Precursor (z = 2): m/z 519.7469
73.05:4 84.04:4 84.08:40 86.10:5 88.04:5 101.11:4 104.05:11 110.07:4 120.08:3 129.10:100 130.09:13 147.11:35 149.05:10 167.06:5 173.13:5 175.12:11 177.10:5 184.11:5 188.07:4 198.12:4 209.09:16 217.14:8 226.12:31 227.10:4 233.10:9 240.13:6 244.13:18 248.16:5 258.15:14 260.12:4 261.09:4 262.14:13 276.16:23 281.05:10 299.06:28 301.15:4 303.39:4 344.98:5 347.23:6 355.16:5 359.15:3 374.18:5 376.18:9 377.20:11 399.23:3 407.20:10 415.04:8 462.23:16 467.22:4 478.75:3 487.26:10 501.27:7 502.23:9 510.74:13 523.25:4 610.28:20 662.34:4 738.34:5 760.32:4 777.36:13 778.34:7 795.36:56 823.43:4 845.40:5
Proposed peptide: DKGQSFNDK
How sure: 0.99
Also possible: none
Formula: C43H67N13O17
Mass error: +1.4 ppm
Cleavages seen: 8 of 8
Protein's organism: Homo sapiens
Observed mass: 1037.479 Da
Residues whose order the peaks leave open: none
Peak identities:
73.05 4 ?
84.04 4 imm. Q-NH3
84.08 40 imm. K-NH3
86.10 5 ?
88.04 5 a1
101.11 4 imm. K
104.05 11 ?
110.07 4 ?
120.08 3 imm. F
129.10 100 y1-H2O
130.09 13 y1-NH3
147.11 35 y1
149.05 10 ?
167.06 5 ?
173.13 5 ?
175.12 11 ?
177.10 5 ?
184.11 5 ?
188.07 4 ?
198.12 4 ?
209.09 16 ?
217.14 8 ?
226.12 31 b2-H2O
227.10 4 b2-NH3
233.10 9 ?
240.13 6 ?
244.13 18 b2
248.16 5 ?
258.15 14 ?
260.12 4 ?
261.09 4 ?
262.14 13 y2
276.16 23 ?
281.05 10 ?
299.06 28 ?
301.15 4 b3
303.39 4 ?
344.98 5 ?
347.23 6 ?
355.16 5 ?
359.15 3 y3-NH3
374.18 5 ?
376.18 9 y3
377.20 11 ?
399.23 3 ?
407.20 10 ?
415.04 8 ?
462.23 16 y8^2
467.22 4 ?
478.75 3 ?
487.26 10 ?
501.27 7 ?
502.23 9 ?
510.74 13 precursor-H2O^2
523.25 4 y4
610.28 20 y5
662.34 4 ?
738.34 5 y6
760.32 4 b7-NH3
777.36 13 ?
778.34 7 y7-NH3
795.36 56 y7
823.43 4 ?
845.40 5 ?

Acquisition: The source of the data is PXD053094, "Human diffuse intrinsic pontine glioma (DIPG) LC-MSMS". Species: Homo sapiens. Recorded for this sample: material: anti-Flag immunoprecipitate from whole-cell lysate; extract: Flag affinity pull-down, SDS-PAGE gel bands. Protein cleavage by trypsin. These are HCD spectra acquired on Q Exactive HF.